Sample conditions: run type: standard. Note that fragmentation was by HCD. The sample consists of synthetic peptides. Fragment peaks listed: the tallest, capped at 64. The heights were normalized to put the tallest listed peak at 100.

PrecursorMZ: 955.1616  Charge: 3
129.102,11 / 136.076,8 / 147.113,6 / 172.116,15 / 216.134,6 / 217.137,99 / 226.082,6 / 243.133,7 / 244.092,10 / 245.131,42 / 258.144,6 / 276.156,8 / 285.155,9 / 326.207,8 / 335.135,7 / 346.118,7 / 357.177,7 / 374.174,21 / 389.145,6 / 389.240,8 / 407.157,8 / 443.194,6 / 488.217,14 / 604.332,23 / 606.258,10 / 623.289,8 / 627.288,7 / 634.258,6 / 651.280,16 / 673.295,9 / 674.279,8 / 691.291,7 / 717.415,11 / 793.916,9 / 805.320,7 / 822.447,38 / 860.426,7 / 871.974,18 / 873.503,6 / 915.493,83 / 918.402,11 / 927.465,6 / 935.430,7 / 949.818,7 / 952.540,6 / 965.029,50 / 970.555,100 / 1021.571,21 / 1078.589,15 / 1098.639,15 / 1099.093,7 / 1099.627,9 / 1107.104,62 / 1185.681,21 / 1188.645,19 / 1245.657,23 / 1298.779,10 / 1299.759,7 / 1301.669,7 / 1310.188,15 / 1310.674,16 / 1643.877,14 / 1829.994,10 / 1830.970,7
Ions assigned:
y1 +K	147.113
y2 +E	276.156
y3 +L	389.240
y5 +SQ	604.332
y6 +I	717.415
y8 +GV	873.503
y9 +P	970.555
y10 +K	1098.639
y11 +S	1185.681
y12 +L	1298.779
y15 +GC[+57.0215]Q	1643.877
y15(2+)	822.447
y16(2+) +V	871.974
y17 +S	1829.994
y17(2+)	915.493
y18(2+) +V	965.029
y19(2+) +L	1021.571
y20(2+) +N	1078.589
y21(2+) +G	1107.104
y22(2+) +Y	1188.645
y23(2+) +N	1245.657
y24(2+) +E	1310.188
b2 +ML	245.131
b3 +E	374.174
b4 +N	488.217
b5 +Y	651.280
b8 +GNL	935.430
y1-H2O	129.102
y2-H2O	258.144
y9-H2O	952.540
y24-NH3(2+)	1301.669
b5-NH3	634.258
b7-NH3	805.320
b8-NH3	918.402
a2	217.137
a5	623.289
internal SK	216.134
internal EN-H2O	226.082
internal LE	243.133
internal EN	244.092
internal GNL	285.155
internal NYG	335.135
internal GC[+57.0215]Q	346.118
internal LEN	357.177
internal ENY-H2O	389.145
internal ENY	407.157
Imm-Y	136.076
Top candidate: MLENYGNLVSVGC[+57.0215]QLSKPGVISQLEK [99%]
Elemental formula: C124H207N33O40S2; Precursor error: +0.4 ppm; Measured neutral mass: 2862.463 Da; Order not fixed by the main ion series: M1-L2, G12-Q14, G19-V20, S22-Q23